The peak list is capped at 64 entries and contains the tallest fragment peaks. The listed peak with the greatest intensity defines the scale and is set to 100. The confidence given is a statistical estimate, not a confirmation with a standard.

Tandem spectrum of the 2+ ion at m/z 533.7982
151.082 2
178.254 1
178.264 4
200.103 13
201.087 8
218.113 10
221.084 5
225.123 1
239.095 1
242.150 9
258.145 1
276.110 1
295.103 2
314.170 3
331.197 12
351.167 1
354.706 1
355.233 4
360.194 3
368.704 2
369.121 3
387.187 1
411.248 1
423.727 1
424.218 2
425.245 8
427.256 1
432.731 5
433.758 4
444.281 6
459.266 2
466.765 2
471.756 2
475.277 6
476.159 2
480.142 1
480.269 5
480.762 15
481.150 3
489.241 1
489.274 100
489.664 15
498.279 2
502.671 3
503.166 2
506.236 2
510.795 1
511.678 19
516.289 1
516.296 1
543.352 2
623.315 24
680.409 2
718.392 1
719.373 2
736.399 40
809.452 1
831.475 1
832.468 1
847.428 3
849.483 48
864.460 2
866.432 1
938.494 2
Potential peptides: {"KEEHVIIQA": 0.99}
Calculated monoisotopic mass: 1065.5819 Da | Intensity explained: 75% | Bonds covered: 8 of 8 | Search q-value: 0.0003 | From protein: HLA class II histocompatibility antigen, DR alpha chain (HLA-DRA, P01903) | Protein positions: 27-35 | Taxon: Homo sapiens | Measured neutral mass: 1065.582 Da
Peak annotations: [(200.103, "y2-H2O"), (201.087, "y2-NH3"), (218.113, "y2"), (242.150, "internal-IQ"), (258.145, "b2"), (314.170, "y3-NH3"), (331.197, "y3"), (355.233, "internal-IIQ"), (360.194, "b6-NH3++"), (368.704, "b6++"), (387.187, "b3"), (425.245, "b7++"), (427.256, "y4-NH3"), (444.281, "y4"), (480.269, "b8-H2O++"), (480.762, "b8-NH3++"), (489.274, "b8++"), (506.236, "b4-H2O"), (543.352, "y5"), (623.315, "b5"), (680.409, "y6"), (718.392, "b6-H2O"), (719.373, "b6-NH3"), (736.399, "b6"), (809.452, "y7"), (831.475, "b7-H2O"), (849.483, "b7"), (938.494, "y8")]

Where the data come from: organism=Homo sapiens. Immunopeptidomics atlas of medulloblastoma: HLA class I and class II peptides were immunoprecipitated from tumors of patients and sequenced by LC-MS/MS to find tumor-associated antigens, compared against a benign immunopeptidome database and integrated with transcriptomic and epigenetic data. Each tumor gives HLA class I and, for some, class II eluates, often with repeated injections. Measurement was carried out with no protease digestion. Peptides were fragmented with CID and the spectra were recorded on Orbitrap Fusion Lumos.